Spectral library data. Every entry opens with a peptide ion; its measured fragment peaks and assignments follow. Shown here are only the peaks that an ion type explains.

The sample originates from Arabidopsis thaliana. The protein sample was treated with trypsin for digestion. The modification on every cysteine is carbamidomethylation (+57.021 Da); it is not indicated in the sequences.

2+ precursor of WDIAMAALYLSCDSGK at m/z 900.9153
159.092 360 imm(W)
300.155 231 int(DIA)
302.114 849 b2
406.193 294 y4
415.197 302 b3
458.239 260 a4
486.236 335 b4
653.254 872 y6
766.337 441 y7
929.400 697 y8
1042.492 775 y9
1113.528 974 y10
1184.560 999 y11
1386.640 438 y13
Estimated confidence: confident, 99%